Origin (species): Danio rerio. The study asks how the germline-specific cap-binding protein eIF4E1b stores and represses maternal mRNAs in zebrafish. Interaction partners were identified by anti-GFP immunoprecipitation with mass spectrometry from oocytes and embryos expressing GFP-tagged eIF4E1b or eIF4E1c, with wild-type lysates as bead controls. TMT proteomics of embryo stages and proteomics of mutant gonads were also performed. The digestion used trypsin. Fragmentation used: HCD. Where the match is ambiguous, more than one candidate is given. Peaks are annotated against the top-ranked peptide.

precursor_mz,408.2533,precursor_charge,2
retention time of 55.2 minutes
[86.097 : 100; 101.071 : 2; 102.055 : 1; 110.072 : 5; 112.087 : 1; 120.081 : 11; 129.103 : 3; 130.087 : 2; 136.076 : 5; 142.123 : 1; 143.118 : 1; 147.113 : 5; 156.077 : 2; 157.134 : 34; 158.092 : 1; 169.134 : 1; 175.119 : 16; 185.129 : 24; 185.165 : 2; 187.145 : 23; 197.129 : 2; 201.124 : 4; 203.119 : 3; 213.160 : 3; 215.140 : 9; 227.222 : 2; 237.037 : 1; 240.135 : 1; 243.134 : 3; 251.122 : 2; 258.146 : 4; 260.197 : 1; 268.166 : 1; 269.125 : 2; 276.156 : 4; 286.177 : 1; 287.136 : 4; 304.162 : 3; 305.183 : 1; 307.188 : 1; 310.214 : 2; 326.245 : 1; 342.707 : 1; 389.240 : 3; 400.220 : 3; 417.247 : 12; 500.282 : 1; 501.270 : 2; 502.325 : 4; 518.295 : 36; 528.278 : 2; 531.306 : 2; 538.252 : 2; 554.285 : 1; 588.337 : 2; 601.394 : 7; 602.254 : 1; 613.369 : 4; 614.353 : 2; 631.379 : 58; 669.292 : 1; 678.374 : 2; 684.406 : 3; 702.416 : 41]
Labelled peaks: 175.119 (y1 +R), 304.162 (y2 +E), 417.247 (y3 +L), 518.295 (y4 +T), 631.379 (y5 +L), 702.416 (y6 +A), 185.129 (b2 +LA), 158.092 (y1-NH3), 287.136 (y2-NH3), 400.220 (y3-NH3), 500.282 (y4-H2O), 501.270 (y4-NH3), 613.369 (y5-H2O), 614.353 (y5-NH3), 307.188 (y5-H2O++), 684.406 (y6-H2O), 342.707 (y6-H2O++), 157.134 (a2), 187.145 (internal LT-CO), 197.129 (internal LT-H2O), 215.140 (internal LT), 243.134 (internal LE), 268.166 (internal ALT-H2O), 286.177 (internal ALT), 86.097 (L/I immonium), 102.055 (E immonium), 112.087 (R-NH3 immonium)
Potential peptides:
1) LALTLER (99%)
Modified residues: none; Formula: C36H66N10O11; Mass error: +1.0 ppm; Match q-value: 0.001; From protein: Carnitine O-acetyltransferase b (cratb, A3KPZ2); Taxon: Danio rerio